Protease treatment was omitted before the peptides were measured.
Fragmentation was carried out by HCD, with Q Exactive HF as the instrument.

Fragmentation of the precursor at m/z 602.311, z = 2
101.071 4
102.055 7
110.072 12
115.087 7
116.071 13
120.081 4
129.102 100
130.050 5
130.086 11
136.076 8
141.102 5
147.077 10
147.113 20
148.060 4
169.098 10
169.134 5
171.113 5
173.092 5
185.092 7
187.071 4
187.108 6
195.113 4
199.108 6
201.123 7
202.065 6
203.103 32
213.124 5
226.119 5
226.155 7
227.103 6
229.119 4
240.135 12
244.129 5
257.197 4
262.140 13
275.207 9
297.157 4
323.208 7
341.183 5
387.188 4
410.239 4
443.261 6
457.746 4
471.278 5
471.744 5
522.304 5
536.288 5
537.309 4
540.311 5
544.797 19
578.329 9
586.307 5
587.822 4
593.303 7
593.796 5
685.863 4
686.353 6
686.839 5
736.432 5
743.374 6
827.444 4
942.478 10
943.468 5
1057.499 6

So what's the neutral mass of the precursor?
Applying (m/z − 1.00728) × 2 yields 1202.607 Da.

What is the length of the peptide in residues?
Its length is 9 residues.

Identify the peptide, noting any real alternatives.
DWRKNIEDK - 0.99

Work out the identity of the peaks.
- 129.102: y1-H2O
- 147.113: y1
- 544.797: y8 2+
- 262.140: y2
- 130.086: y1-NH3
- 942.478: b7
- 102.055: imm E
- 593.303: p-H2O 2+
- 1057.499: b8
- 593.796: p-NH3 2+
- 586.307: b4
- 244.129: y2-H2O
- 471.744: b7 2+
- 536.288: y8-NH3 2+

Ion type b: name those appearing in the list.
b4, b7 and b8.

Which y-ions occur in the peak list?
y1, y2 and y8.

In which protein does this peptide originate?
Troponin I (B9VJM2), residues 153 to 161.

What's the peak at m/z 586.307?
The annotation at m/z 586.307 is b4, which stands for the first 4 residues (DWRK), charge 1+.